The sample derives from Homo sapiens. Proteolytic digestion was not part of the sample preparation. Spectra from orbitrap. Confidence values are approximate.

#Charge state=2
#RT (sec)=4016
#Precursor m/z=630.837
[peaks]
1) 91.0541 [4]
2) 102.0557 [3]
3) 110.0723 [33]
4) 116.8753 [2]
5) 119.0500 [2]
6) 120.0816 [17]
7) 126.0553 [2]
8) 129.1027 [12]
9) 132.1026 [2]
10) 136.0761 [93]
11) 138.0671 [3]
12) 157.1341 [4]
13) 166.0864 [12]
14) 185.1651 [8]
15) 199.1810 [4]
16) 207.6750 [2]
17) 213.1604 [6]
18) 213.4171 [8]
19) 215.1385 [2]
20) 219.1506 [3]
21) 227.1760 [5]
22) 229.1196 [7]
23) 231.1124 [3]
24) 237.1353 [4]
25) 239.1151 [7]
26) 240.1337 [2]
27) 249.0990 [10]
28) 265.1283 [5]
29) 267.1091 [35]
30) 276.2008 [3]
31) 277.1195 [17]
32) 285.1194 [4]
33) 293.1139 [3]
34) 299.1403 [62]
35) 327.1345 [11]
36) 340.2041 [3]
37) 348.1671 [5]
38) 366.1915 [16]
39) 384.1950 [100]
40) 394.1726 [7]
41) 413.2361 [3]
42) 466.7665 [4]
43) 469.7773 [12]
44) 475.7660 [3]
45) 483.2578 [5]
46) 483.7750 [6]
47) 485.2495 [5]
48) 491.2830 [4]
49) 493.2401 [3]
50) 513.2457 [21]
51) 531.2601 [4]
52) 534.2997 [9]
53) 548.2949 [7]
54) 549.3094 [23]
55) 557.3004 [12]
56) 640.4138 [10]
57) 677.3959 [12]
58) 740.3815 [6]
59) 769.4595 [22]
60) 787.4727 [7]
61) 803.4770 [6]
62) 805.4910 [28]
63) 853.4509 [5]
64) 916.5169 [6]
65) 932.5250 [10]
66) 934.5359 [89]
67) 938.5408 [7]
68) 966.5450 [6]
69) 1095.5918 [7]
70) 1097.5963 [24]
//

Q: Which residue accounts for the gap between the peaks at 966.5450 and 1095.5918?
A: For a gap of 129.0468, the match is glutamate (E), with residue mass 129.0426.

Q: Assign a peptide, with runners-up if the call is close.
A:
* YYEKRLLEF (near certain, 99%)

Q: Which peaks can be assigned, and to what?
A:
- immonium E, 102.0557
- immonium F, 120.0816
- immonium Y, 136.0761
- y1, 166.0864
- LL-CO internal, 199.1810
- LL internal, 227.1760
- y2-H2O, 277.1195
- YE internal, 293.1139
- a2, 299.1403
- b2, 327.1345
- b7²⁺, 483.7750
- b8²⁺, 548.2949
- y8²⁺, 549.3094
- y5, 677.3959
- b5, 740.3815
- y6-H2O, 787.4727
- y6, 805.4910
- b6, 853.4509
- y7-H2O, 916.5169
- y7, 934.5359
- a7, 938.5408
- b7, 966.5450
- b8, 1095.5918
- y8, 1097.5963

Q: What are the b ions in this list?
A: b2, b5, b6, b7 and b8.

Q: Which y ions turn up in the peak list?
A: y1, y5, y6, y7 and y8.

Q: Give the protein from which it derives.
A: Cyclin-H (CCNH, P51946), residues 59 to 67.